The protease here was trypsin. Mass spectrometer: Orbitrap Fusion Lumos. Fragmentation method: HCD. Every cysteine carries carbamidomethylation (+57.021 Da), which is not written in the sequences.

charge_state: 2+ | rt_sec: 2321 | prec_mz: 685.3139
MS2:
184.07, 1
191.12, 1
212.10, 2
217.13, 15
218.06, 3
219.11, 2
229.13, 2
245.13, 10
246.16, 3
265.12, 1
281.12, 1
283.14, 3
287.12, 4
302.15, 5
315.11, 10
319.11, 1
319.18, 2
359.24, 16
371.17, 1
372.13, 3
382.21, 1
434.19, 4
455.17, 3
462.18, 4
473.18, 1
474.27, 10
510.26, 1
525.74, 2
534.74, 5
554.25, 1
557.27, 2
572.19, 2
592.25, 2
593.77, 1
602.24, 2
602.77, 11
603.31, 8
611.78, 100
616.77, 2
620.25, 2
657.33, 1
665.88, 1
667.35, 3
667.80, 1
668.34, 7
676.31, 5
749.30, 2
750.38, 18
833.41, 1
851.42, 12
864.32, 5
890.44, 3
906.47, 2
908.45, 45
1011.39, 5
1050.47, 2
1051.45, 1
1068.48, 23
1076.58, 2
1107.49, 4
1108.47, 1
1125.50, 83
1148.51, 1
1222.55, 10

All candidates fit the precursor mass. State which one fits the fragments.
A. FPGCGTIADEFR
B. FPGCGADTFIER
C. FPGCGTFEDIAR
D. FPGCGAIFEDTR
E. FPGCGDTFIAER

C = FPGCGTFEDIAR. Number of matched b and y ions: 12 for A, 10 for B, 17 for C, 10 for D and 10 for E.

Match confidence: almost certain
Ions assigned:
a2: 217.13
int. GC: 218.06
y2-NH3: 229.13
b2: 245.13
y2: 246.16
b3: 302.15
int. PGC: 315.11
int. CGT: 319.11
y3: 359.24
int. PGCG: 372.13
a4: 434.19
b4: 462.18
int. PGCGT: 473.18
y4: 474.27
y9-H2O^2: 525.74
y9^2: 534.74
y10-H2O^2: 554.25
a6: 592.25
b6-H2O: 602.24
y11-H2O^2: 602.77
y5: 603.31
y11^2: 611.78
b6: 620.25
parent-H2O^2: 676.31
y6: 750.38
y7-H2O: 833.41
y7: 851.42
y8-H2O: 890.44
y8: 908.45
b9: 1011.39
y9-H2O: 1050.47
y9-NH3: 1051.45
y9: 1068.48
y10-H2O: 1107.49
y10-NH3: 1108.47
y10: 1125.50
y11: 1222.55